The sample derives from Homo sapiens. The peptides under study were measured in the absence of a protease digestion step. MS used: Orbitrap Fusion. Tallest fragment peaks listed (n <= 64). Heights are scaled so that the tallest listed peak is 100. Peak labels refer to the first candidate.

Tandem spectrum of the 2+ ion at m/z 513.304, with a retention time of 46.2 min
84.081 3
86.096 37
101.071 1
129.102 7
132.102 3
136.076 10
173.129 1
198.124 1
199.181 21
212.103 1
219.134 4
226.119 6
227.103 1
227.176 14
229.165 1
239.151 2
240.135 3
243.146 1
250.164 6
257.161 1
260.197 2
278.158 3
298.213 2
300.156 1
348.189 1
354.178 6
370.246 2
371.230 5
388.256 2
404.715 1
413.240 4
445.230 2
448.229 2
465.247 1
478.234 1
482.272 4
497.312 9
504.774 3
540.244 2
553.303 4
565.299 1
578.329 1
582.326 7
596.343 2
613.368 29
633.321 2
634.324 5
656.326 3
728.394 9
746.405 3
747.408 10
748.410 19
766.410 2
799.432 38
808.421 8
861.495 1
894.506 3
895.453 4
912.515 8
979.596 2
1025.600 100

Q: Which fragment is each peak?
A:
84.081 → imm K-NH3
86.096 → imm L/I
101.071 → imm Q
132.102 → y(1)
198.124 → PQ-CO internal
199.181 → a(2)
226.119 → PQ internal
227.176 → b(2)
229.165 → QK-CO internal
257.161 → QK internal
260.197 → y(2)
298.213 → b(3)
300.156 → LAD internal
354.178 → PQQ internal
370.246 → y(3)-H2O
371.230 → y(3)-NH3
388.256 → y(3)
413.240 → b(4)
482.272 → PQQK internal
596.343 → y(5)-NH3
613.368 → y(5)
728.394 → y(6)
766.410 → b(7)
799.432 → y(7)
894.506 → b(8)
912.515 → y(8)
1025.600 → precursor

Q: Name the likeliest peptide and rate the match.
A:
  LLADPQQKI, very high
Likely co-fragmented peptide: KLEPNPESL, 2+, precursor 513.78. Ions: y(2) 219.134, y(4) 445.230, b(5) 582.326, y(6) 656.326, b(7) 808.421, b(8) 895.453